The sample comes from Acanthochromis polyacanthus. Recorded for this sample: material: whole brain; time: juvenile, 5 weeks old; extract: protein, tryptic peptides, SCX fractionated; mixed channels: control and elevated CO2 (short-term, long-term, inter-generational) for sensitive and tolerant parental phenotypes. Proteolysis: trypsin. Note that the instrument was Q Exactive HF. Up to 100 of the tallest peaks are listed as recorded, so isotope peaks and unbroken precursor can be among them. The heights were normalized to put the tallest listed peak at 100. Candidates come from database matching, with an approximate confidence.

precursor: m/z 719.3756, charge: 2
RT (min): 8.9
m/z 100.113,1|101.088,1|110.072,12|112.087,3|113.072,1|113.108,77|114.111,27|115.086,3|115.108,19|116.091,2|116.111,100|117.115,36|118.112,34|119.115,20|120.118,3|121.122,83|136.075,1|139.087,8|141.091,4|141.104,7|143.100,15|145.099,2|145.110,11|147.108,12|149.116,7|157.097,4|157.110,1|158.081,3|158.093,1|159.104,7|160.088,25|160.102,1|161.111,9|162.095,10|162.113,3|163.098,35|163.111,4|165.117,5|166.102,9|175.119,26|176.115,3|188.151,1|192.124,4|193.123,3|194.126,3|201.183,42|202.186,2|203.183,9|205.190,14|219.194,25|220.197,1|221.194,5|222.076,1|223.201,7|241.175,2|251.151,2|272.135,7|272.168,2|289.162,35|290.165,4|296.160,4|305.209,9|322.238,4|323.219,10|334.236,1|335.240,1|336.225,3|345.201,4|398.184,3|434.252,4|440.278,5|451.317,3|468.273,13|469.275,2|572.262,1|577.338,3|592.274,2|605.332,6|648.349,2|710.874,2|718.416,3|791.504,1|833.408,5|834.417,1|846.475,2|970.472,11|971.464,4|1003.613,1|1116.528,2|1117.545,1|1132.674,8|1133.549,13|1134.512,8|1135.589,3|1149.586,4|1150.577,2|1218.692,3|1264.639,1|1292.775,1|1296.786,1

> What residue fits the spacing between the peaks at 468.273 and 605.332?
The step is 137.059; histidine (H) has residue mass 137.059 and matches it.

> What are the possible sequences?
[+304.2054]-YHLQTSDNR
Probability: 99%

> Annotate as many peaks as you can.
* 110.072 = H immonium
* 112.087 = R-NH3 immonium
* 113.108 = tag reporter
* 114.111 = tag reporter
* 115.108 = tag reporter
* 116.111 = tag reporter
* 117.115 = tag reporter
* 118.112 = tag reporter
* 119.115 = tag reporter
* 120.118 = tag reporter
* 121.122 = tag reporter
* 136.075 = Y immonium
* 157.110 = y1-H2O
* 158.093 = y1-NH3
* 175.119 = y1
* 272.135 = y2-NH3
* 289.162 = y2
* 290.165 = y2 M+1
* 440.278 = a1
* 468.273 = b1
* 469.275 = b1 M+1
* 577.338 = a2
* 592.274 = y5
* 605.332 = b2
* 833.408 = y7
* 834.417 = y7 M+1
* 846.475 = b4
* 970.472 = y8
* 1149.586 = b7

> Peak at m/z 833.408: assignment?
That peak, m/z 833.408, is y7: the last 7 residues (LQTSDNR), charge 1+.

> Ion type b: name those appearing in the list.
b1, b2, b4 and b7.